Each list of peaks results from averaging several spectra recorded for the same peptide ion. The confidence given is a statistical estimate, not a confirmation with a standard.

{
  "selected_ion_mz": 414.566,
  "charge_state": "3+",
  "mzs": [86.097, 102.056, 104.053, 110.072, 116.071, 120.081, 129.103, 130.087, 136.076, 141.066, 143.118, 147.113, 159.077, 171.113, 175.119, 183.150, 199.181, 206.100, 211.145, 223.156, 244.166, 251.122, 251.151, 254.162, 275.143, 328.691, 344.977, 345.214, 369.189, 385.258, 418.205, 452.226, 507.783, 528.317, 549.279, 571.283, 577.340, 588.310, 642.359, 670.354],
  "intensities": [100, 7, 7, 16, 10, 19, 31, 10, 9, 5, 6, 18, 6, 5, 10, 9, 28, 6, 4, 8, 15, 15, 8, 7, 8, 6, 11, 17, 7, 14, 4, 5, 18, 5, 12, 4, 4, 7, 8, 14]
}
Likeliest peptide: GEDRILINSPK
P(correct): 90%
Runners-up: none
Modified residues: none; Molecular formula: C53H92N16O18; Monoisotopic mass: 1240.6776 Da; Matched intensity: 39%
Peak identities:
86.097  imm(L/I)
102.056  imm(E)
129.103  y1-H2O
130.087  y1-NH3
147.113  y1
159.077  a2
244.166  y2
528.317  y9++
571.283  b5

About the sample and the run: Source species: Escherichia coli. Fragmentation: HCD.